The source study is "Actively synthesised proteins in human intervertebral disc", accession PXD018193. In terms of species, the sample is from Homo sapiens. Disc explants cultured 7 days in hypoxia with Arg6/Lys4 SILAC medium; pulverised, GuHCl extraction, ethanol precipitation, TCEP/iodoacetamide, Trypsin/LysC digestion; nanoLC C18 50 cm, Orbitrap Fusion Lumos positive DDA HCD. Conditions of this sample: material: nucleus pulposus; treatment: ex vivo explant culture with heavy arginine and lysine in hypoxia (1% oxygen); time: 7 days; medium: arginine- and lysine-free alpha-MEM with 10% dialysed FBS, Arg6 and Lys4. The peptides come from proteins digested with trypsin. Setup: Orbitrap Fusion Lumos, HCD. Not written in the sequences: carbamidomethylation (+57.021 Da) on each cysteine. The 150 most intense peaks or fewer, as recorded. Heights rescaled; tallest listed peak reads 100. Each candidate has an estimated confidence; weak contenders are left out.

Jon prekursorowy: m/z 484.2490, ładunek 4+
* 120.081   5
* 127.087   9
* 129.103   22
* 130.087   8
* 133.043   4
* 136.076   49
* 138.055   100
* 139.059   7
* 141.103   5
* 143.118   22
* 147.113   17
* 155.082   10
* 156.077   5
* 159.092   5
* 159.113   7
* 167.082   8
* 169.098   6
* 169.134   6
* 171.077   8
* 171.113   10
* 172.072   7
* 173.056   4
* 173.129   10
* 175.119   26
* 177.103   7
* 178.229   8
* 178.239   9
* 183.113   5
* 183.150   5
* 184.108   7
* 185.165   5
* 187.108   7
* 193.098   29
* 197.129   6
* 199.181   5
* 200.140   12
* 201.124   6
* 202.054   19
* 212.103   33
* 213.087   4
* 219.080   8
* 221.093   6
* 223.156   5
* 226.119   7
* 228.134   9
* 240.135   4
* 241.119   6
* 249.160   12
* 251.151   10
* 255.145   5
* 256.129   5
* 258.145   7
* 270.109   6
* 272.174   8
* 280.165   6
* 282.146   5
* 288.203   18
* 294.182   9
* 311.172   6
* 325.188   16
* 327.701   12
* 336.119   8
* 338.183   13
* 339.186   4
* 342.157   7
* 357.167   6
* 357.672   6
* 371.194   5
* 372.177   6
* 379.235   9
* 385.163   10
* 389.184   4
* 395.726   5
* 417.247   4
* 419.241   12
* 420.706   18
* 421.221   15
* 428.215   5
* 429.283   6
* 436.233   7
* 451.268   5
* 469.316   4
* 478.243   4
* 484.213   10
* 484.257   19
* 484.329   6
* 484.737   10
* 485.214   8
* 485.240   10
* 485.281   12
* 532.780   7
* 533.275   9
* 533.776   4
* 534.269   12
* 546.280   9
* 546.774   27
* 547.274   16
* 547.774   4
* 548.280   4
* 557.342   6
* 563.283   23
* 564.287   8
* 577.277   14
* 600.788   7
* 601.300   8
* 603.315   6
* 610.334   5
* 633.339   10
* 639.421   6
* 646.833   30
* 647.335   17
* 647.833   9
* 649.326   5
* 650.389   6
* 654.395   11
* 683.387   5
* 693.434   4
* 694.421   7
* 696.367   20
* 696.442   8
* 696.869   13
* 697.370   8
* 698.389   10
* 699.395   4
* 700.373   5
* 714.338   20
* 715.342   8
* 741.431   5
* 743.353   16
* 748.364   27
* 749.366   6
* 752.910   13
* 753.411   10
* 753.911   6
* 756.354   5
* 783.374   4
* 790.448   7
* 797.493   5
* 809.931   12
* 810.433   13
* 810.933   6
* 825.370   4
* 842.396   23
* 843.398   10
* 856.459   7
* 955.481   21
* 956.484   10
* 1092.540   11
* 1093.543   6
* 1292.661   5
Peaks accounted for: 175.119 y1+, 288.203 y2+, 417.247 y3+, 577.277 y4+, 714.338 y5+, 842.396 y6+, 955.481 y7+, 478.243 y7++, 1092.540 y8+, 546.774 y8++, 603.315 y9++, 1292.661 y10+, 646.833 y10++, 696.367 y11++, 752.910 y12++, 809.931 y13++, 219.080 b2+, 825.370 y6-NH3+, 155.082 b2-CH4SO+, 325.188 int PNL, 338.183 int SLH, 451.268 int SLHL, 133.043 immonium C(cam), 339.186 int SLH isotope, 547.274 y8++ isotope, 547.774 y8++ 2nd isotope, 548.280 y8++ 3rd isotope, 647.335 y10++ isotope, 647.833 y10++ 2nd isotope, 696.869 y11++ isotope, 697.370 y11++ 2nd isotope, 715.342 y5+ isotope, 753.411 y12++ isotope, 753.911 y12++ 2nd isotope, 810.433 y13++ isotope, 810.933 y13++ 2nd isotope, 843.398 y6+ isotope, 956.484 y7+ isotope, 1093.543 y8+ isotope
Possible identities:
* AM(+15.99)PNLVSLHLQHCQ(+0.98)IR: 95%
Chemical formula: C82H136N26O24S2
Precursor error: +0.3 ppm
Share of listed intensity explained: 30%
Bonds covered: 14 of 15
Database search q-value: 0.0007
Source protein: Chondroadherin (CHAD, O15335)
Order not fixed by the main ion series: A1-M2